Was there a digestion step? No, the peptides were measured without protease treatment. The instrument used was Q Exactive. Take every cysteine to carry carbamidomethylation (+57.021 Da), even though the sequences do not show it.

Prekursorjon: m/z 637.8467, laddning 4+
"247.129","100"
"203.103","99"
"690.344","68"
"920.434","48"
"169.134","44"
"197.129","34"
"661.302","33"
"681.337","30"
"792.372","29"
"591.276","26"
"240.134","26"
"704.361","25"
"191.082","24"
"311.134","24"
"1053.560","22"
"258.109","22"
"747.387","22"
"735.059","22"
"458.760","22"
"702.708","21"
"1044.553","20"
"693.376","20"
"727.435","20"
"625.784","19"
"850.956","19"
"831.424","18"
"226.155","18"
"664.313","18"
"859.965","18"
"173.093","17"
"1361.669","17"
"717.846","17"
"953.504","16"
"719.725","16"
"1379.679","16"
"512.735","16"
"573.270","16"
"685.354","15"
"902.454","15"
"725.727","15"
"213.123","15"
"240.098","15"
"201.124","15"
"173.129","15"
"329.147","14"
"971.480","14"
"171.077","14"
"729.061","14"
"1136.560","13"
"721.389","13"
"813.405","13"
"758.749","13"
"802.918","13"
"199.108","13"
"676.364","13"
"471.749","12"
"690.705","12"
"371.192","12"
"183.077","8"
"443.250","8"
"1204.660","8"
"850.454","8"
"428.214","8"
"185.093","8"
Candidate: EAQKSSSIASFKDPKISTSLPVLD, 0.90
Modifications: none
Calculated monoisotopic mass: 2547.3432 Da
Matched intensity: 36%
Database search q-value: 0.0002
Taxon: Mus musculus
Neutral mass: 2547.358 Da
Order not fixed by the main ion series: E1-Q3, K4-I8, S10-F11, K12-D13, P14-K15, I16-T18, S19-L20, L23-D24
Peak identities:
"247.129","100" (y2)
"203.103","99" (none)
"690.344","68" (b13++)
"920.434","48" (none)
"169.134","44" (none)
"197.129","34" (none)
"661.302","33" (none)
"681.337","30" (b13-H2O++)
"792.372","29" (none)
"591.276","26" (none)
"240.134","26" (none)
"704.361","25" (none)
"191.082","24" (none)
"311.134","24" (b3-H2O)
"1053.560","22" (b20++)
"258.109","22" (none)
"747.387","22" (none)
"735.059","22" (b21+++)
"458.760","22" (none)
"702.708","21" (b20+++)
"1044.553","20" (b20-H2O++)
"693.376","20" (none)
"727.435","20" (none)
"625.784","19" (none)
"850.956","19" (none)
"831.424","18" (b8)
"226.155","18" (none)
"664.313","18" (none)
"859.965","18" (none)
"173.093","17" (a2)
"1361.669","17" (b13-H2O)
"717.846","17" (none)
"953.504","16" (b18++)
"719.725","16" (none)
"1379.679","16" (b13)
"512.735","16" (none)
"573.270","16" (none)
"685.354","15" (none)
"902.454","15" (b9)
"725.727","15" (none)
"213.123","15" (none)
"240.098","15" (none)
"201.124","15" (none)
"173.129","15" (none)
"329.147","14" (b3)
"971.480","14" (b10-H2O)
"171.077","14" (none)
"729.061","14" (none)
"1136.560","13" (b11)
"721.389","13" (none)
"813.405","13" (b8-H2O)
"758.749","13" (none)
"802.918","13" (b15++)
"199.108","13" (none)
"676.364","13" (none)
"471.749","12" (none)
"690.705","12" (none)
"371.192","12" (none)
"183.077","8" (b2-H2O)
"443.250","8" (y4)
"1204.660","8" (none)
"850.454","8" (b16-H2O++)
"428.214","8" (none)
"185.093","8" (none)